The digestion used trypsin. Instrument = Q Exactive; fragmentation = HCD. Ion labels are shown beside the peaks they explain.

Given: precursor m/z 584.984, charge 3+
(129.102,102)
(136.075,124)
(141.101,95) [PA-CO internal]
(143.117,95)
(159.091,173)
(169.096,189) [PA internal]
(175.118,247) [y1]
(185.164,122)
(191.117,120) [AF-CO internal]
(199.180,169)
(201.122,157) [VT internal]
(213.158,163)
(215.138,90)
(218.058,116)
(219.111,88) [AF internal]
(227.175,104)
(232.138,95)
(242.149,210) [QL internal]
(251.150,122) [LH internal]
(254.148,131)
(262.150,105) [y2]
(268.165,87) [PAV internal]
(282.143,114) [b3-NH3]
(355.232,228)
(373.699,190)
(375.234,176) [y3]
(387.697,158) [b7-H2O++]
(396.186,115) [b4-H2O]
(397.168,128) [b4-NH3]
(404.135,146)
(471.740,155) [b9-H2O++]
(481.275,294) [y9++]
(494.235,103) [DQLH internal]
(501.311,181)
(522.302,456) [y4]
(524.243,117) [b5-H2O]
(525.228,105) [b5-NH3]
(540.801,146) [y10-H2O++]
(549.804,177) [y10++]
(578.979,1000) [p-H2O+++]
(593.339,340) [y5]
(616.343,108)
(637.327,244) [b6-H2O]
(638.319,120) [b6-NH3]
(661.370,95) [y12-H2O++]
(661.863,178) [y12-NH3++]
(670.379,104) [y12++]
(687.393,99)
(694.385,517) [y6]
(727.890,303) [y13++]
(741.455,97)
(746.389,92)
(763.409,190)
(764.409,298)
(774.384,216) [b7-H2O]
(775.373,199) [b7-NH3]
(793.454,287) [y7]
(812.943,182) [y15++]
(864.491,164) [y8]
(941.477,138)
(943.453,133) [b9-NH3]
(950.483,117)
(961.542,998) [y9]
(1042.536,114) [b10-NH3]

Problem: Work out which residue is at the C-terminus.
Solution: R = arginine.

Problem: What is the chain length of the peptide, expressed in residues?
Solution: Length: 16 residues.

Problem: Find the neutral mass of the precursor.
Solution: Applying (m/z − 1.00728) × 3 yields 1751.930 Da.

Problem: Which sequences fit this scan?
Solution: QGLDQLHPAVTAFLSR
Probability correct: 99%
Competing matches: nothing close

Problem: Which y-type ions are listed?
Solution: y1, y2, y3, y4, y5, y6, y7, y8, y9, y10, y12, y13 and y15.

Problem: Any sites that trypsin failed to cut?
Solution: Count: 0.

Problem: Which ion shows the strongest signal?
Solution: For m/z 578.979, the assignment is p-H2O+++: the whole peptide after loss of water.